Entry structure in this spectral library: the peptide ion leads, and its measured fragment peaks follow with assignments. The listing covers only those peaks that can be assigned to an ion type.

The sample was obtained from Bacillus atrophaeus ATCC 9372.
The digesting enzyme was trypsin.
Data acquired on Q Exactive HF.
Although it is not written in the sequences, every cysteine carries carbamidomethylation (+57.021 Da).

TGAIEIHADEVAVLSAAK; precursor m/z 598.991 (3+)
129.102 [26] y1-H2O
130.086 [10] y1-NH3
131.082 [36] a2
147.112 [17] y1
157.133 [31] internal-AI-CO
159.076 [100] b2
171.112 [8] internal-VA
185.128 [9] internal-AI
200.139 [6] y2-H2O
201.124 [6] y2-NH3
209.103 [8] internal-HA
212.102 [6] b3-H2O
215.139 [7] internal-IE-CO
218.150 [16] y2
230.112 [48] b3
243.131 [9] internal-IE
251.150 [15] internal-IH
289.187 [14] y3
314.170 [10] internal-AIE
315.202 [10] a4
343.197 [9] b4
376.220 [30] y4
380.194 [9] internal-EIH
489.301 [33] y5
588.372 [24] y6
596.817 [7] y12-H2O²⁺
605.821 [52] y12²⁺
659.407 [41] y7
662.361 [10] y13²⁺
717.884 [6] y14-H2O²⁺
718.376 [13] y14-NH3²⁺
726.884 [20] y14²⁺
758.477 [7] y8
783.429 [23] y15²⁺
818.947 [26] y16²⁺
847.458 [27] y17²⁺
887.511 [9] y9
1002.548 [22] y10
1037.491 [24] b10
1073.581 [47] y11
1207.590 [9] b12
1210.640 [21] y12
Estimated confidence: 99%

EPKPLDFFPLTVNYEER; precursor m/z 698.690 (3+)
175.118 [13] y1
183.149 [31] internal-PL-CO
211.143 [19] internal-PL
215.139 [3] internal-LT
226.154 [5] internal-PK
235.108 [3] internal-DF-CO
263.102 [3] internal-DF
294.180 [16] internal-PLT-H2O
304.161 [18] y2
312.191 [12] internal-PLT
326.170 [15] internal-PLD
337.188 [4] b3-H2O
433.203 [7] y3
473.240 [7] internal-PLDF
547.322 [9] b5-H2O
551.778 [13] y9-H2O²⁺
560.784 [20] y9²⁺
596.265 [16] y4
620.307 [8] internal-PLDFF
662.349 [20] b6-H2O
680.359 [3] b6
693.278 [6] y5-NH3
710.308 [52] y5
827.427 [17] b7
892.414 [3] y7-H2O
893.396 [5] y7-NH3
910.423 [100] y7
956.484 [28] b8-H2O
974.495 [24] b8
1005.497 [4] y8-H2O
1023.508 [35] y8
1102.552 [9] y9-H2O
1103.543 [9] y9-NH3
1120.560 [82] y9
1267.635 [3] y10
Estimated confidence: 99%

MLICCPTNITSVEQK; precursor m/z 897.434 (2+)
129.102 [5] y1-H2O
133.043 [8] imm(C(cam))
217.136 [53] a2
245.131 [66] b2
257.160 [4] y2-H2O
258.144 [5] y2-NH3
274.121 [14] internal-IC
275.170 [10] y2
293.072 [4] internal-CC-CO
313.149 [3] internal-PTN
321.068 [15] internal-CC
358.214 [18] b3
386.202 [15] y3-H2O
404.213 [9] y3
426.233 [4] internal-PTNI
434.151 [8] internal-ICC
503.280 [7] y4
518.242 [7] b4
527.280 [3] internal-PTNIT
558.795 [5] y10²⁺
590.313 [17] y5
629.805 [3] y11-H2O²⁺
638.810 [9] y11²⁺
691.360 [33] y6
718.826 [6] y12²⁺
804.446 [9] y7
918.487 [9] y8
1019.525 [6] y9
1098.568 [6] y10-H2O
1103.490 [3] b9
1116.587 [100] y10
1259.586 [6] y11-NH3
1276.616 [34] y11
1419.616 [6] y12-NH3
1436.651 [29] y12
Estimated confidence: 99%

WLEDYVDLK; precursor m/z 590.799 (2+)
84.045 [10] imm(E-H2O)
84.081 [24] imm(K-NH3)
86.097 [100] imm(L/I)
102.055 [8] imm(E)
129.102 [44] y1-H2O
130.086 [14] y1-NH3
136.076 [23] imm(Y)
147.113 [31] y1
159.091 [77] imm(W)
201.123 [7] internal-DL-CO
217.083 [4] internal-ED-CO
229.118 [5] internal-DL
242.186 [6] y2-H2O
245.075 [5] internal-ED
260.196 [54] y2
272.175 [82] a2
279.097 [5] internal-DY
300.171 [12] b2
358.158 [5] internal-LED
375.223 [29] y3
378.165 [11] internal-DYV
390.131 [6] internal-EDY-H2O
408.139 [5] internal-EDY
474.293 [13] y4
493.191 [5] internal-DYVD
637.356 [24] y5
752.385 [28] y6
863.414 [19] y7-H2O
881.422 [64] y7
994.509 [28] y8
Estimated confidence: 99%

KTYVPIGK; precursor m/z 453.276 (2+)
70.066 [9] imm(P)
72.081 [7] imm(V)
84.081 [100] imm(K-NH3)
86.097 [19] imm(L/I)
101.107 [8] a1
129.102 [86] y1-H2O
130.086 [10] y1-NH3
136.076 [7] imm(Y)
147.112 [11] y1
183.148 [7] internal-PI-CO
186.123 [6] y2-H2O
204.134 [33] y2
211.143 [4] internal-PI
230.150 [5] b2
265.119 [4] internal-TY
268.165 [5] internal-PIG
396.261 [5] y4-H2O
414.270 [67] y4
444.271 [3] p-H2O²⁺
444.762 [11] p-NH3²⁺
475.254 [4] b4-NH3
492.280 [9] b4
513.333 [5] y5
676.410 [14] y6
777.444 [12] y7
Estimated confidence: 99%

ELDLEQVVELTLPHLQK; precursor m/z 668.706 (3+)
147.112 [4] y1
171.149 [4] internal-VV-CO
199.143 [5] internal-VV
200.138 [9] internal-QV-CO
201.122 [22] internal-LD-CO
215.138 [52] a2
225.122 [24] b2-H2O
228.133 [7] internal-QV
229.117 [26] internal-LD
235.118 [12] internal-PH
240.097 [15] internal-EQ-H2O
243.133 [14] b2
258.107 [14] internal-EQ
258.143 [4] y2-NH3
275.170 [5] y2
310.175 [4] internal-VVE-H2O
311.686 [6] y5²⁺
328.185 [4] internal-VVE
339.165 [13] internal-EQV-H2O
340.148 [24] b3-H2O
348.199 [6] internal-LPH
357.176 [8] internal-EQV
358.160 [16] b3
371.191 [6] internal-LEQ
388.254 [11] y3
453.232 [12] b4-H2O
456.242 [4] internal-EQVV
470.261 [4] internal-LEQV
476.258 [6] internal-PHLQ
486.217 [10] internal-DLEQ
525.310 [9] y4
530.809 [4] y9-H2O²⁺
582.272 [8] b5-H2O
589.354 [7] y10²⁺
622.365 [100] y5
638.879 [4] y11²⁺
693.906 [7] y12-H2O²⁺
694.403 [9] y12-NH3²⁺
710.338 [4] b6-H2O
728.343 [6] b6
735.450 [20] y6
809.396 [7] b7-H2O
827.409 [5] b7
836.496 [40] y7
949.578 [28] y8
1060.606 [8] y9-H2O
1078.622 [42] y9
1177.689 [29] y10
Estimated confidence: 99%